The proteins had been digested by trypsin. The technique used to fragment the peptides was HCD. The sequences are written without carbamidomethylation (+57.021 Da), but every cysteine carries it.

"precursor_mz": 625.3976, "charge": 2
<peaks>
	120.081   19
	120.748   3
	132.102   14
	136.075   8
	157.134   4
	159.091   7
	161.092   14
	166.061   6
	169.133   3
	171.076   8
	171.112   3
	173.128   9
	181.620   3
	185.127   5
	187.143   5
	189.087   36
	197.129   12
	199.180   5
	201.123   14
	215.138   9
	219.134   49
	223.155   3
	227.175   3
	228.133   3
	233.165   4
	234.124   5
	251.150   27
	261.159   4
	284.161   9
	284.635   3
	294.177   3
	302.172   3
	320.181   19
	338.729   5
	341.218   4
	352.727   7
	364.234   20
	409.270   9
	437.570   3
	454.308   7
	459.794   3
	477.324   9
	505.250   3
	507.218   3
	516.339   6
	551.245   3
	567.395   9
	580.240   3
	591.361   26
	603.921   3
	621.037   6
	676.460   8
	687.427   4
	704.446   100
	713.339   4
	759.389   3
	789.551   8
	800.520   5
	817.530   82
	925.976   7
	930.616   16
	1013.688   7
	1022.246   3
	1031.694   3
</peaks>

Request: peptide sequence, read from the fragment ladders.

At charge 2+, a precursor m/z of 625.3976 gives a neutral mass of 1248.781 Da.

The y ladder begins at 19.018 (water plus a proton) and is read from the C-terminus:
y1 132.102: +113.084 = L/I
y2 219.134: +87.032 = S
y3 320.181: +101.047 = T
What is left from the last y ion to MH+: 929.61 = residues left unassigned

b ladder, starting at 1.007 for a proton, read from the N-terminus:
b2 251.150: +250.143 = a gap that could be H + L/I
b3 364.234: +113.084 = L/I
b4 477.324: +113.090 = L/I
b5 591.361: +114.037 = N
b6 704.446: +113.085 = L/I
b7 817.530: +113.084 = L/I
b8 930.616: +113.086 = L/I
From the last b ion to the whole peptide (MH+, less water): 301.16 = residues left unassigned

The steps fix (250.143 Da)LLNLLLTSL, where a mass stands for residues that they leave open. Each L may be isoleucine.

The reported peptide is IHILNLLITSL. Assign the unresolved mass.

250.143: IH, 250.143 by calculation
Calculated mass 1248.781 Da; observed 1248.781 Da.

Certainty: 0.99
Fragment annotation: 132.102 = y1 | 161.092 = internal TS-CO | 171.076 = internal TS-H2O | 187.143 = internal IT-CO | 189.087 = internal TS | 197.129 = internal IT-H2O | 199.180 = internal IL-CO | 201.123 = y2-H2O | 215.138 = internal IT | 219.134 = y2 | 223.155 = a2 | 227.175 = internal IL | 228.133 = internal LN | 251.150 = b2 | 302.172 = y3-H2O | 320.181 = y3 | 341.218 = internal ILN | 352.727 = b6 2+ | 364.234 = b3 | 409.270 = b7 2+ | 454.308 = internal ILNL | 477.324 = b4 | 516.339 = b9 2+ | 591.361 = b5 | 676.460 = a6 | 687.427 = b6-NH3 | 704.446 = b6 | 817.530 = b7 | 930.616 = b8